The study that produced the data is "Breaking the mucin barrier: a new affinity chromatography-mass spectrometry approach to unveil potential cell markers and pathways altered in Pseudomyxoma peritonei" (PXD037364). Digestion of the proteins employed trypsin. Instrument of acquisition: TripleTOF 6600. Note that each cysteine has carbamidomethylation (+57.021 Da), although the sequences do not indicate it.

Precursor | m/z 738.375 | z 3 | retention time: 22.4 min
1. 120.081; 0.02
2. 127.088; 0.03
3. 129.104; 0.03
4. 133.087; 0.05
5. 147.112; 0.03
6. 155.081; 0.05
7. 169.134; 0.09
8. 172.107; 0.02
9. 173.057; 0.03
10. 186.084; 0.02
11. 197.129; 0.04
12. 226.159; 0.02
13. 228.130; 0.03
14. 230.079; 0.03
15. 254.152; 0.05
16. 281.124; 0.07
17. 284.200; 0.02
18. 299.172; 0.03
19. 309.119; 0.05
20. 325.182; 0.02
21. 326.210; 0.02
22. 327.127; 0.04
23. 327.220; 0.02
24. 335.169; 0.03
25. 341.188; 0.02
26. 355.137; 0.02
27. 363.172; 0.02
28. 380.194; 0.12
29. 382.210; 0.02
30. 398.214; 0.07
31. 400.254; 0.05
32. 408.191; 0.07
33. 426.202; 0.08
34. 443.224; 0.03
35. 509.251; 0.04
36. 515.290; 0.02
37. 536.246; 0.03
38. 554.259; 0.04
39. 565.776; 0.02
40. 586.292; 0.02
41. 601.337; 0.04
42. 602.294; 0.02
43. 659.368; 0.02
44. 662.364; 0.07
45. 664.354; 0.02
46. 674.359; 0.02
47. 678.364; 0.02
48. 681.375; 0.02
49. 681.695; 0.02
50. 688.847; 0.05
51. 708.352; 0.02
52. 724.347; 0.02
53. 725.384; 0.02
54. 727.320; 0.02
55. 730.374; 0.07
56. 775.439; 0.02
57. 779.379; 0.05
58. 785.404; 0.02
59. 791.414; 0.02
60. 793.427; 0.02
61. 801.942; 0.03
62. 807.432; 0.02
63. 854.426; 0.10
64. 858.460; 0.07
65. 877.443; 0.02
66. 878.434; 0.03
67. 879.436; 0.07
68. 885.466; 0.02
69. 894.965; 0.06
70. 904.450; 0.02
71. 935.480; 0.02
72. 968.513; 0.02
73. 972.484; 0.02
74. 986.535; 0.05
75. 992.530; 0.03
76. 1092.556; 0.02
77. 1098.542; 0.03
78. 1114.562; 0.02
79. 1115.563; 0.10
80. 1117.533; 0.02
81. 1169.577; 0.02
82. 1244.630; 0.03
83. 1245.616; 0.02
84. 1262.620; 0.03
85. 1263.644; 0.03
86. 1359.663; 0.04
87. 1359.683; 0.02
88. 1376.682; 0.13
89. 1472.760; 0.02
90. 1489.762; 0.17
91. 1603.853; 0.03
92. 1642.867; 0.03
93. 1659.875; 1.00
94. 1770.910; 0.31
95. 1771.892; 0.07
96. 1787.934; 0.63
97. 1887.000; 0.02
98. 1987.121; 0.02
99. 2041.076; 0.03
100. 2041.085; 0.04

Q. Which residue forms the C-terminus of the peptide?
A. Lysine, K.

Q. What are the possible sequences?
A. GDGPVQGIINFEQKESNGPVK, probability 0.99

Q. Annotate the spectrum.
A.
ion	m/z
y1	147.112
y4	400.254
y6	601.337
y7	730.374
y8	858.460
y9	986.535
y10	1115.563
y11	1262.620
y12	1376.682
y12^2	688.847
y13	1489.762
y14^2	801.942
y15	1659.875
y16	1787.934
y17	1887.000
y18^2	992.530
y19	2041.076
b2	173.057
b3	230.079
b4	327.127
b5	426.202
b6	554.259
b11	1098.542
y1-H2O	129.104
y3-NH3	326.210
y9-H2O	968.513
y11-H2O	1244.630
y11-NH3	1245.616
y12-NH3	1359.663
y13-NH3	1472.760
y14-NH3^2	793.427
y15-NH3	1642.867
y16-NH3	1770.910
y16-H2O^2	885.466
y17-NH3^2	935.480
b4-H2O	309.119
b5-H2O	408.191
b6-H2O	536.246
GP-CO internal	127.088
GP internal	155.081
PV-CO internal	169.134
PV internal	197.129
GPV internal	254.152
GII internal	284.200
QGI internal	299.172
GPVQ internal	382.210
imm F	120.081

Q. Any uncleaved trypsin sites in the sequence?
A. Count: 1. Location: after K14.